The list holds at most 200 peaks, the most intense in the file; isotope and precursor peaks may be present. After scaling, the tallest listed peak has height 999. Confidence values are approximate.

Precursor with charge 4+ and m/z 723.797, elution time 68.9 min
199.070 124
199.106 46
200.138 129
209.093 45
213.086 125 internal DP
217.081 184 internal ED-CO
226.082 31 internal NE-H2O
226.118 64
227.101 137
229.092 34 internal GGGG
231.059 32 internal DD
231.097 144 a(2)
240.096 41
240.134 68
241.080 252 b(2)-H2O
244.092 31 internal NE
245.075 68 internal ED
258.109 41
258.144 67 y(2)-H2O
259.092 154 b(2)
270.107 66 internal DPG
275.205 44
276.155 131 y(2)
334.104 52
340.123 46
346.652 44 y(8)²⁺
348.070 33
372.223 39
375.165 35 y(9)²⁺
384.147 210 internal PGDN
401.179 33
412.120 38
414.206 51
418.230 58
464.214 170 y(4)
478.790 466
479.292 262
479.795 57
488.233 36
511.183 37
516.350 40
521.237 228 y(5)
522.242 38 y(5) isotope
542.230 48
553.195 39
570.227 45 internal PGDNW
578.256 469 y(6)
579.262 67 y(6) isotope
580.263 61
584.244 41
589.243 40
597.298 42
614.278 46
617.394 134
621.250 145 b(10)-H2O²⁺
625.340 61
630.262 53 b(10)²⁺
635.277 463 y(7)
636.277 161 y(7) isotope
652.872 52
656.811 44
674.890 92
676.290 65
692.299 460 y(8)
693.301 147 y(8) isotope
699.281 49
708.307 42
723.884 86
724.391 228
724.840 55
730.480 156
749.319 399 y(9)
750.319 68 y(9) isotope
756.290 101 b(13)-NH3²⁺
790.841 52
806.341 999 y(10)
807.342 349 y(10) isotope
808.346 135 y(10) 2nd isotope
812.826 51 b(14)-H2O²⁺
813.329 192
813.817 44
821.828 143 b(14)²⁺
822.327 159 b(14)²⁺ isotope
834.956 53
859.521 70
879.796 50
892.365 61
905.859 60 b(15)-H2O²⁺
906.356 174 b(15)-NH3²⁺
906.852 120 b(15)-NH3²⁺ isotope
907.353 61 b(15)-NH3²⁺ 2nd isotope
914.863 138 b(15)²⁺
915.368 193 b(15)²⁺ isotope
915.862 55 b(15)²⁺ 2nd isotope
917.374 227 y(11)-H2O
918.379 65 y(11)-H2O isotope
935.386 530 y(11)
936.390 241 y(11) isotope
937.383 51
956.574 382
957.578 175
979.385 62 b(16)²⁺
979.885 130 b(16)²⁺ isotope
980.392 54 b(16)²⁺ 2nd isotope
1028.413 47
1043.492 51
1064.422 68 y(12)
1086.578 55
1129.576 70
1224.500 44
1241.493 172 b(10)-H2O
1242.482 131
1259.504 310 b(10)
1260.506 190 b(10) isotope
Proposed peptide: EEDDNEKRQDPGDNWEEGGGGGGGMEK
Confidence in the match: firm, 99%
Modifications: none | Chemical formula: C114H170N36O51S | Monoisotopic mass: 2891.1536 Da | Explained intensity: 66% | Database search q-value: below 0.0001 | Measured neutral mass: 2891.159 Da

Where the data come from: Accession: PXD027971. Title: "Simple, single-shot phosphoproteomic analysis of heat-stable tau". Organisms in this study: Macaca mulatta and Rattus norvegicus. Sample conditions: material: dorsolateral prefrontal cortex; time: 19.5 years of age; age group: aged, low tau phosphorylation; extract: heat-stable fraction, TiO2 phosphopeptide enrichment. Protease for the digest: trypsin. For these measurements the instrument was Q Exactive.